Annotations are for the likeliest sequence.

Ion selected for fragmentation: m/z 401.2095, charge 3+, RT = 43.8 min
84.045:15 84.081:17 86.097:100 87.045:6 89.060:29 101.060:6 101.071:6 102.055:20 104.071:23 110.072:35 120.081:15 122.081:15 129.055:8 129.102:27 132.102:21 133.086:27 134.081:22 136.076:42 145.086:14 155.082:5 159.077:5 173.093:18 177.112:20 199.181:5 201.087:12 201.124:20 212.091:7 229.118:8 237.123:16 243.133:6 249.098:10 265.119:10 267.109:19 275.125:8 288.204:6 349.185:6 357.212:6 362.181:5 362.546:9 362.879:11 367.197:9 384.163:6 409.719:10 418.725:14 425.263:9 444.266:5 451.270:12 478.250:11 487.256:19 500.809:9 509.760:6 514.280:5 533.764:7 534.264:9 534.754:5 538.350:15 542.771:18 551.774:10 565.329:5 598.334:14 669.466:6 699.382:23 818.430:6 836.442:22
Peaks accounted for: 84.045 -> Imm-E-H2O, 86.097 -> Imm-L/I, 102.055 -> Imm-E, 110.072 -> Imm-H, 120.081 -> Imm-F, 132.102 -> y1, 136.076 -> Imm-Y, 201.124 -> a2, 229.118 -> b2, 249.098 -> int. EH-H2O, 267.109 -> int. EH, 275.125 -> int. HH, 288.204 -> y2, 409.719 -> y6-H2O(2+), 418.725 -> y6(2+), 451.270 -> y3, 478.250 -> y7-H2O(2+), 487.256 -> y7(2+), 542.771 -> y8-H2O(2+), 551.774 -> y8(2+), 598.334 -> y4, 699.382 -> y5, 818.430 -> y6-H2O, 836.442 -> y6
Match: VEHHTFYRL - 99%
Modified residues: none
Calculated mass: 1200.6040 Da
Precursor error: +2.2 ppm
Share of listed intensity explained: 52%
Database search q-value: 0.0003
Species: Homo sapiens
Order not shown by the fragments: none

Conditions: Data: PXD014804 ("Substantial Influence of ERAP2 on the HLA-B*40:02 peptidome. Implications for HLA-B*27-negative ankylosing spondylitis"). The sample analysed here came from Homo sapiens. Sample conditions: strain: HMy2.C1R transfected with HLA-B*40:02; material: B lymphoblastoid cells; extract: HLA class I-bound peptides (W6/32 immunoaffinity, acid elution). Enzyme: none (no digestion step). MS2 spectra: HCD, acquired on Q Exactive.